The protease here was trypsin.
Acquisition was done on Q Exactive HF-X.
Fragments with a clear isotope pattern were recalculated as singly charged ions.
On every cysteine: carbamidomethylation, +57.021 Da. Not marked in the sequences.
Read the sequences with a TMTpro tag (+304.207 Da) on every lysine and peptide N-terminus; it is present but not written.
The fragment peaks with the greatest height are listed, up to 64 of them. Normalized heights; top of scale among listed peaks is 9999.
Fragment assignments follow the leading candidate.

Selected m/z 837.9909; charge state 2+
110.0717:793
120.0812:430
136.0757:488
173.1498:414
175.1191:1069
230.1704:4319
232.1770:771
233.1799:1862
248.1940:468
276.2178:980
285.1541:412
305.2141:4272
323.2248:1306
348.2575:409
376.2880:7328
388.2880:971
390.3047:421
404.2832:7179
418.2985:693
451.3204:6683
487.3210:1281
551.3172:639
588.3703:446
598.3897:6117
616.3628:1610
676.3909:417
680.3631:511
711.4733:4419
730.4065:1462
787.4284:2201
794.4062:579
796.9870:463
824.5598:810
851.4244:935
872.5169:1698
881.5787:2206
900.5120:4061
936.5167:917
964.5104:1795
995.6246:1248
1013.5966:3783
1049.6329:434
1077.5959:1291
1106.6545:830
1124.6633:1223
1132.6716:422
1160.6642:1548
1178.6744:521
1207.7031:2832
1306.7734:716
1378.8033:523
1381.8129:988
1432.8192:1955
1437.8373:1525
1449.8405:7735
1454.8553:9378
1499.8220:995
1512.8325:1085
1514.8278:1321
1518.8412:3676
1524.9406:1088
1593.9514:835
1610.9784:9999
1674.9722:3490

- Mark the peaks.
  y1 at 451.3204 | y2 at 598.3897 | y3 at 711.4733 | y4 at 824.5598 | y5 at 881.5787 | y6 at 995.6246 | y7 at 1124.6633 | b1 at 404.2832 | b2 at 551.3172 | b3 at 680.3631 | b4 at 794.4062 | b5 at 851.4244 | b6 at 964.5104 | b7 at 1077.5959 | y7-H2O at 1106.6545 | y8-CH4SO at 1207.7031 | b2-CH4SO at 487.3210 | b3-CH4SO at 616.3628 | b4-CH4SO at 730.4065 | b5-CH4SO at 787.4284 | b6-CH4SO at 900.5120 | b7-CH4SO at 1013.5966 | b8-CH4SO at 1160.6642 | a1 at 376.2880 | a6 at 936.5167 | prec at 1674.9722 | internal NGL at 285.1541 | F immonium at 120.0812 | cleaved tag at 305.2141

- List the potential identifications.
  VM[Oxidation]ENGLLFK - 0.99

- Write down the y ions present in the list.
  y1, y2, y3, y4, y5, y6 and y7.